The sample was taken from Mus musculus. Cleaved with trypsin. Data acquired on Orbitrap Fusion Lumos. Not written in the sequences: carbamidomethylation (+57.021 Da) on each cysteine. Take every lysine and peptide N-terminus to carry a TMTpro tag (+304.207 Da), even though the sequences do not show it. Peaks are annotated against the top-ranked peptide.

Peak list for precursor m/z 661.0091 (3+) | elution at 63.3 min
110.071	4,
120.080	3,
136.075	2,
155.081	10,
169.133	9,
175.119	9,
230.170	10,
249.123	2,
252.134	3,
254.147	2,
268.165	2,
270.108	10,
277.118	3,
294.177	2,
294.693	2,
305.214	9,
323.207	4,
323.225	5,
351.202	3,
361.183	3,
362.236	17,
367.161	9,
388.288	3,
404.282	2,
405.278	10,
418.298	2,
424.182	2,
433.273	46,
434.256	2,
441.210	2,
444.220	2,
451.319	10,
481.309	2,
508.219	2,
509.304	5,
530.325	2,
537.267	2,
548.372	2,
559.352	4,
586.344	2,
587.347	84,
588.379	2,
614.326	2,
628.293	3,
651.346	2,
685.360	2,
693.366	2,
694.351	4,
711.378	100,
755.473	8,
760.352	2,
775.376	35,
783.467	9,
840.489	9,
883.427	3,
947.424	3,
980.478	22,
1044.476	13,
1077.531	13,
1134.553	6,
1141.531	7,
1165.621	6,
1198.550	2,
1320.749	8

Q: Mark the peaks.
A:
mz,ion
175.119,y1 +R
361.183,y3 +GE
508.219,y4 +M(ox)
775.376,y7 +PGL
947.424,y9 +GD
1044.476,y10 +P
1141.531,y11 +P
1198.550,y12 +G
362.236,b1 +G
433.273,b2 +A
530.325,b3 +P
587.347,b4 +G
783.467,b6 +PV
840.489,b7 +G
444.220,y4-CH4SO
614.326,y6-CH4SO
711.378,y7-CH4SO
883.427,y9-CH4SO
980.478,y10-CH4SO
1077.531,y11-CH4SO
1134.553,y12-CH4SO
405.278,a2
559.352,a4
755.473,a6
155.081,int PG
252.134,int PGP
254.147,int GPV
268.165,int PGL
270.108,int PGD
351.202,int PGPV
367.161,int PPGD
424.182,int PGDPG
537.267,int PGDPGL
305.214,cleaved tag

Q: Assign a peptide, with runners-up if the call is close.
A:
- GAPGPVGPPGDPGLM(ox)GER (prob. 99%)

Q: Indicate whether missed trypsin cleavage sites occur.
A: Missed sites: 0.

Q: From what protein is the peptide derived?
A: Collagen alpha-1(VI) chain (Col6a1, Q04857), residues 490 to 507.